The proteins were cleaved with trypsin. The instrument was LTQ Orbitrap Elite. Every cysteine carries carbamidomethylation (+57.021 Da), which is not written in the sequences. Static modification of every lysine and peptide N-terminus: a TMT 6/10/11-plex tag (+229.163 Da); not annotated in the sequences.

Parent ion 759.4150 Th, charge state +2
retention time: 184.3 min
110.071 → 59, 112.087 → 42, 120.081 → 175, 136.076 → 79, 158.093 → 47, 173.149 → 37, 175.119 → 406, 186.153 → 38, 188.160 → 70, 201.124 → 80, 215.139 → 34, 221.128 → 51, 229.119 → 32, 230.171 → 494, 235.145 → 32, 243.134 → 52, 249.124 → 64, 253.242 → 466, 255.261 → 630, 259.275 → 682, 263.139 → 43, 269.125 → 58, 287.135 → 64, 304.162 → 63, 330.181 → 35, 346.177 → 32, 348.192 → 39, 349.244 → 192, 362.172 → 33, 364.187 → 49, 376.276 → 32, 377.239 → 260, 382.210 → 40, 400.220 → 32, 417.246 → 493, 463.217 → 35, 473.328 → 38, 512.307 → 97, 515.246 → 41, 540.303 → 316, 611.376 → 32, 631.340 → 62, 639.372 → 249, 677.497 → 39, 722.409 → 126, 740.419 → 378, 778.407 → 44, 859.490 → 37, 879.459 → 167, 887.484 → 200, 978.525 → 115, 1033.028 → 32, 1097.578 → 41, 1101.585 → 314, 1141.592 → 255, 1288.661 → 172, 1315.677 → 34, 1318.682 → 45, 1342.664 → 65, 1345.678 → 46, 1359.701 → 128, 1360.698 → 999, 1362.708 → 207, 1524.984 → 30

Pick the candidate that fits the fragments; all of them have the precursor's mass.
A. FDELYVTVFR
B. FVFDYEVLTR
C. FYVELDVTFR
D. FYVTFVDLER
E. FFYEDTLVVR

FYVTFVDLER, candidate D. In terms of matched b and y ions, the counts are 4 for A, 3 for B, 7 for C, 14 for D and 3 for E.

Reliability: 0.99
Ion assignments: tag ion = 230.171, y3+ = 417.246, y1+ = 175.119, b4+ = 740.419, b2+ = 540.303, b7+ = 1101.585, b1+ = 377.239, y9+ = 1141.592, b3+ = 639.372, b5+ = 887.484, a1+ = 349.244, immonium F = 120.081, y7+ = 879.459, b4-H2O+ = 722.409, y8+ = 978.525, a2+ = 512.307, internal VT = 201.124, immonium Y = 136.076, internal TF = 249.124, y2-NH3+ = 287.135, y2+ = 304.162, y5+ = 631.340, internal LE = 243.134, internal TF-CO = 221.128, internal YVT = 364.187, y1-NH3+ = 158.093, y6+ = 778.407, internal YV = 263.139, immonium R-NH3 = 112.087, y4-NH3+ = 515.246, internal VTF = 348.192, a5+ = 859.490, internal VTF-H2O = 330.181, internal TFVD = 463.217, internal LE-CO = 215.139, internal FVD = 362.172, internal DL = 229.119, a3+ = 611.376, internal YV-CO = 235.145, y3-NH3+ = 400.220, internal YVT-H2O = 346.177